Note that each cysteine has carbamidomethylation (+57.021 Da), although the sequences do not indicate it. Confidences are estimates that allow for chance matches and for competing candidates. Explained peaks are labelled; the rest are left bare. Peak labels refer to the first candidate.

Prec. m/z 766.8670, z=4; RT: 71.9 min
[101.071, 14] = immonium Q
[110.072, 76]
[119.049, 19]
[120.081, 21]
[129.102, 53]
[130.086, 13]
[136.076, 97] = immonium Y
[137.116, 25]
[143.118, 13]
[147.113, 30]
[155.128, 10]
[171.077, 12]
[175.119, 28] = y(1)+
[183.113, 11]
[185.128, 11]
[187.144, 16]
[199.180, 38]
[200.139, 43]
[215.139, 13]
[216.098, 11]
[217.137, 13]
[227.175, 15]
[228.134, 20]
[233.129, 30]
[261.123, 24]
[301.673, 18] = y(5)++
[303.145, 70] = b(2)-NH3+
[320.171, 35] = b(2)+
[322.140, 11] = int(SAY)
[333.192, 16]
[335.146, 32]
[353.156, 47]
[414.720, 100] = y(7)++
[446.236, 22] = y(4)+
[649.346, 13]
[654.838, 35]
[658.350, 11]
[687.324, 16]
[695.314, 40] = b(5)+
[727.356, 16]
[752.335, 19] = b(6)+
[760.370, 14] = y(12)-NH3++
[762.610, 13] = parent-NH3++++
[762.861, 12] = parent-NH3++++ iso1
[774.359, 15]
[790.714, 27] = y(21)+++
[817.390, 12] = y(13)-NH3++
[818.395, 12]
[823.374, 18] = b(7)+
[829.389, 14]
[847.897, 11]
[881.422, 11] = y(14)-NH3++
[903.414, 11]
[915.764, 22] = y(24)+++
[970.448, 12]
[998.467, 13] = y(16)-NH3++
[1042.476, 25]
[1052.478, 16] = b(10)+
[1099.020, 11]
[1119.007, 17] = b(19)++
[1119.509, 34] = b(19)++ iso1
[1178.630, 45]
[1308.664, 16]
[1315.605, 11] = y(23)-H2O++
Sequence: YRPYDGAASAYAQNYRYPEPERPSSR - 90%
Elemental formula: C135H194N40O43
Monoisotopic mass: 3063.4223 Da
Matched intensity: 43%
Bonds covered: 9 of 25
Taxon: Homo sapiens
Stretches of unproven order: Y1-R2, P3-D5, A8-A10, Y11-E19, P20-E21, P23-S25

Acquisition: The biological material was derived from Homo sapiens. Conditions of this sample: material: breast tumour tissue (FFPE) spiked with super-SILAC mix. Enzyme: trypsin. The method of fragmentation was HCD.